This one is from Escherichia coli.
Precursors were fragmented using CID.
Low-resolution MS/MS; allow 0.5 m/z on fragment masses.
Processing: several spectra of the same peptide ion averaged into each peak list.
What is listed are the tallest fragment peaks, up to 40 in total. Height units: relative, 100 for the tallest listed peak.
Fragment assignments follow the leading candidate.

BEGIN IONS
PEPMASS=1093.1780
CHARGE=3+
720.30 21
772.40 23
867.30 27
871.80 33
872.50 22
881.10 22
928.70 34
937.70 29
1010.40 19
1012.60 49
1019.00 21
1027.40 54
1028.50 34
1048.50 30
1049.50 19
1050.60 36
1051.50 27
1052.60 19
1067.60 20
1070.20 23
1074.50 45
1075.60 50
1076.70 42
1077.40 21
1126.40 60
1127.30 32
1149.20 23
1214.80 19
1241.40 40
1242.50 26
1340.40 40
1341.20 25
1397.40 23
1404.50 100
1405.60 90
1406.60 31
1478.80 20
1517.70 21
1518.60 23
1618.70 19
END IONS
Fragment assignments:
  720.30 y5
  867.30 y6
  1027.40 y7
  1126.40 y8
  1241.40 y9
  1404.50 y10
  1618.70 y12
  1070.20 y17^2
  1149.20 y19^2
  1214.80 y20^2
  1340.40 y23^2
  1050.60 y27^3
  881.10 b17^2
  937.70 b18^2
  1019.00 b19^2
  1478.80 b26^2
  871.80 b17-H2O^2
  1067.60 b20-H2O^2
  1517.70 y26^2 or y11
  1028.50 y7+i
  1127.30 y8+i
  1242.50 y9+i
  1405.60 y10+i
Likeliest peptide: KDLELGGHMASFQSSATIYDVC[Carbamidomethyl]FNHFFR
Probability correct: 99%
Modifications: carbamidomethylation on C22
Monoisotopic mass: 3276.5121 Da
Matched intensity: 62%
From protein: Pyruvate dehydrogenase E1 component (aceE, P0AFG8)
Taxon: Escherichia coli
Order taken from the database: D2-L5, G6-H8, A10-S11, F12-A16, N24-F26, F27-R28